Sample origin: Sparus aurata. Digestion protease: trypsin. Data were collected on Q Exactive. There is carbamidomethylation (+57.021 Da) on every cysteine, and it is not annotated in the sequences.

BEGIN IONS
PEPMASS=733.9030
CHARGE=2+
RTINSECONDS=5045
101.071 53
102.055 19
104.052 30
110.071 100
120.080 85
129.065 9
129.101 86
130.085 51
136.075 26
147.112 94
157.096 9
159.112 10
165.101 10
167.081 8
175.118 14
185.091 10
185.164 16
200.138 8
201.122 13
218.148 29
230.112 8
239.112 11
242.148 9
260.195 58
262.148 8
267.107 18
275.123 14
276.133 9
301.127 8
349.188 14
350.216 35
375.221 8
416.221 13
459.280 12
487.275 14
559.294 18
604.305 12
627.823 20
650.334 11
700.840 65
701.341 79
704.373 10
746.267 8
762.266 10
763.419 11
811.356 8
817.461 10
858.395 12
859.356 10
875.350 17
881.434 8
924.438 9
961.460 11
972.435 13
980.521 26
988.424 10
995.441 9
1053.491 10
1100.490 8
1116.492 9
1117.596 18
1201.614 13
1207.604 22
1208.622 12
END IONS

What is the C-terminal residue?
Lysine [K].

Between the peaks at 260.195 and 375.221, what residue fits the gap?
The peaks are 115.026 apart, matching aspartate (D) with residue mass 115.027.

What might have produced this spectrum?
IVHHYISELDIK
Reliability: 0.99

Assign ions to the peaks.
[(110.071, "immonium H"), (147.112, "y1"), (129.101, "y1-H2O"), (260.195, "y2"), (130.085, "y1-NH3"), (350.216, "b3"), (980.521, "y8"), (136.075, "immonium Y"), (1207.604, "b10"), (627.823, "y10^2"), (102.055, "immonium E"), (559.294, "y9^2"), (185.164, "a2"), (275.123, "int(HH)"), (487.275, "b4"), (201.122, "int(IS)"), (604.305, "b10^2"), (459.280, "a4"), (650.334, "b5"), (763.419, "b6"), (817.461, "y7"), (704.373, "y6"), (301.127, "int(HY)"), (375.221, "y3")]

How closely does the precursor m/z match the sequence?
Calculated m/z: 733.9037; error: -1.0 ppm.

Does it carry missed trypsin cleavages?
It has none.